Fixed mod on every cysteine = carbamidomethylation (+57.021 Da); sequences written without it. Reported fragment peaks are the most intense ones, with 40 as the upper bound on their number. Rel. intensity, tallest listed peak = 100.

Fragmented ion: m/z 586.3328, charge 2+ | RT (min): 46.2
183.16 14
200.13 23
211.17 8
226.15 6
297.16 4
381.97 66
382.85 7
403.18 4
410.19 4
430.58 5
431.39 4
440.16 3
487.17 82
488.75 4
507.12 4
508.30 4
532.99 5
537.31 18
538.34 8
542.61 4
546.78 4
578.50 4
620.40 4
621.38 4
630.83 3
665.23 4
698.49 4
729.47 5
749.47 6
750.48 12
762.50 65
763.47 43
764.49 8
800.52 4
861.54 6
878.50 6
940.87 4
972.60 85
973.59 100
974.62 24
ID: AQPLPQPPAPR
Estimated confidence: very high, 99%
Next best: -
Modifications: none
Chemical formula: C53H86N16O14
Calculated mass: 1170.6509 Da
Intensity explained: 55%
Protein match: Splicing factor, arginine/serine-rich 19 (SCAF1, Q9H7N4)
Organism: Homo sapiens
Neutral mass: 1170.651 Da
Residues the ladder does not order: A1-Q2, P5-Q6, P8-R11
Identified fragments: [(183.16, "b2-NH3"), (200.13, "b2"), (297.16, "b3"), (381.97, "y7^2"), (410.19, "b4"), (440.16, "y4"), (487.17, "y9^2"), (537.31, "y5"), (538.34, "y5+i"), (762.50, "y7"), (972.60, "y9")]

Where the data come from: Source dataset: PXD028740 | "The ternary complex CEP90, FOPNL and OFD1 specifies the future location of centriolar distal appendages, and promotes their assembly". The sample was taken from Homo sapiens. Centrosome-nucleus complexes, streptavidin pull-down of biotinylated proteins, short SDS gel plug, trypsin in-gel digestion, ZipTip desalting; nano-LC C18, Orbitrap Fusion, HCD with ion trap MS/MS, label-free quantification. Experimental condition: strain: HEK293 Flp-In T-REx; material: centrosome-nucleus complexes; extract: streptavidin pull-down (BioID). The digest was prepared with trypsin. Fragmentation: CID; instrument: Orbitrap Fusion. Fragments were measured at unit resolution, so match them within 0.5 m/z.